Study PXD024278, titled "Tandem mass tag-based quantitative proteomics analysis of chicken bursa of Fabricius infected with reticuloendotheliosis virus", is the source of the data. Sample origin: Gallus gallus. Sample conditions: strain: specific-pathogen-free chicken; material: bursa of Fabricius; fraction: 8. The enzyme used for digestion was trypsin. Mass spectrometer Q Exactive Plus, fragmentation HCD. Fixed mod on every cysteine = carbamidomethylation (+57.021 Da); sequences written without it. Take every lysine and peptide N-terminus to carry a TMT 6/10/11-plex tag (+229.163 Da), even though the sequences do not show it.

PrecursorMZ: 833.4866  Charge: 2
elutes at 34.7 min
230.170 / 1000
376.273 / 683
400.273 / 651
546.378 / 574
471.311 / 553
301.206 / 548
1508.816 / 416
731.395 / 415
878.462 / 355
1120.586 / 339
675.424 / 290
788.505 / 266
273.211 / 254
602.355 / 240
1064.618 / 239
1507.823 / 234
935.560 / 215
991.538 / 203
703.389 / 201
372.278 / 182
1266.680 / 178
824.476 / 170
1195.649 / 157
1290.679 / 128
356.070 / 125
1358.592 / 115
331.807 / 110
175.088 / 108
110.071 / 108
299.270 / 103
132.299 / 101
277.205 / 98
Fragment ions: 376.273 -> y1 | 546.378 -> y3 | 675.424 -> y4 | 788.505 -> y5 | 935.560 -> y6 | 1064.618 -> y7 | 1195.649 -> y8 | 1266.680 -> y9 | 301.206 -> b1 | 400.273 -> b2 | 471.311 -> b3 | 602.355 -> b4 | 731.395 -> b5 | 878.462 -> b6 | 991.538 -> b7 | 1120.586 -> b8 | 1290.679 -> b10 | 273.211 -> a1 | 372.278 -> a2 | 824.476 -> precursor-H2O^2 | 230.170 -> whole tag
Hits:
1. AVAMEFLEGLK [99%]
Formula: C71[13C]8H130N14[15N]2O20S; Monoisotopic mass: 1664.9577 Da; Error: +0.6 ppm; Neutral mass: 1664.959 Da; Order not fixed by the main ion series: G9-L10